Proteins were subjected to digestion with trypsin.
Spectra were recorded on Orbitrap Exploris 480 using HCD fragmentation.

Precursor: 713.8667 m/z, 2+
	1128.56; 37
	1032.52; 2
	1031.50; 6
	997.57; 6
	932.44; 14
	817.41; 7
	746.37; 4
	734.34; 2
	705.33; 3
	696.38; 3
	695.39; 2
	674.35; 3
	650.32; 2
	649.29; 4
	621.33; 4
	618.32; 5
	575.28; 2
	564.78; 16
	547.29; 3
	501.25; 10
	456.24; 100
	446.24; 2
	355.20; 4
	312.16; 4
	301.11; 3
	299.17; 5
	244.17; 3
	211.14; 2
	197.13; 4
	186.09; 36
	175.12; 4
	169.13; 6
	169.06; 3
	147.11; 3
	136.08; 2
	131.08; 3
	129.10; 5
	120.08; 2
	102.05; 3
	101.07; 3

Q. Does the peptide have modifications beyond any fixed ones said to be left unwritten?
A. No, nothing to report.

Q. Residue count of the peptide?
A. Residue count: 14.

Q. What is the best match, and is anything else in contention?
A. ANLPVDAQATGVDR
Estimated confidence: 99%

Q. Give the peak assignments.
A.
y11	1128.56
b2	186.09
y11^2	564.78
y9	932.44
y8	817.41
y10	1031.50
PV-28 internal	169.13
y6	618.32
b3	299.17
y1	175.12
y12^2	621.33
y7	746.37
PV internal	197.13
PVD internal	312.16
b2-17	169.06
y5	547.29
imm Q	101.07
y4	446.24
LP internal	211.14

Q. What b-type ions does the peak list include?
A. b2 and b3.